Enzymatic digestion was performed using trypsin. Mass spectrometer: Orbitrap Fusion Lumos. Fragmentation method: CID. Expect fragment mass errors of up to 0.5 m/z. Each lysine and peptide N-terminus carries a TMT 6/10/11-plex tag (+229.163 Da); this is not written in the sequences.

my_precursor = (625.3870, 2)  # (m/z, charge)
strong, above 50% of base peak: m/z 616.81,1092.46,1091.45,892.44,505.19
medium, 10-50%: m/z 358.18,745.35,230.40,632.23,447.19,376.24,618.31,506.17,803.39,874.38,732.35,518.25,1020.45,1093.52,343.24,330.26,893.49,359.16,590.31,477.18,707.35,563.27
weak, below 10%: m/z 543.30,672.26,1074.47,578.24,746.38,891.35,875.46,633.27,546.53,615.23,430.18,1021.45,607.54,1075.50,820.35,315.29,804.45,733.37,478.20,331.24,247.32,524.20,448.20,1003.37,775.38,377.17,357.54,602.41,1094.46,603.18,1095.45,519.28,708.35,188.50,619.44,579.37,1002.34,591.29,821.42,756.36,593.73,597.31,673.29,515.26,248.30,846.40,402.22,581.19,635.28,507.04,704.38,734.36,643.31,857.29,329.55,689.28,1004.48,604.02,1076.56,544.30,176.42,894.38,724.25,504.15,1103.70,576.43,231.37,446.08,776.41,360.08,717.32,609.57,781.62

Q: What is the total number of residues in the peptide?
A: It contains 7 residues.

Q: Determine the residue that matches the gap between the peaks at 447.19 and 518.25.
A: The gap is 71.06, which matches alanine (A), residue mass 71.04.

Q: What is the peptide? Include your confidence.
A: QFINAAK, probability 0.99

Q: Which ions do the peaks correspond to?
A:
- 892.44: y6
- 505.19: b2
- 358.18: b1
- 745.35: y5
- 632.23: y4
- 447.19: y2
- 376.24: y1
- 618.31: b3
- 803.39: b5
- 874.38: b6
- 732.35: b4
- 518.25: y3
- 330.26: a1
- 893.49: y6 M+1
- 590.31: a3
- 477.18: a2
- 746.38: y5 M+1
- 633.27: y4 M+1
- 615.23: y4-NH3
- 430.18: y2-NH3
- 804.45: b5 M+1
- 733.37: b4 M+1
- 448.20: y2 M+1
- 775.38: a5
- 377.17: y1 M+1
- 519.28: y3 M+1
- 619.44: b3 M+1

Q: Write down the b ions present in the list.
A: b1, b2, b3, b4, b5 and b6.

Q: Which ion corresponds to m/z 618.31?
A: It is b3 at m/z 618.31: the first 3 residues (QFI), charge 1+.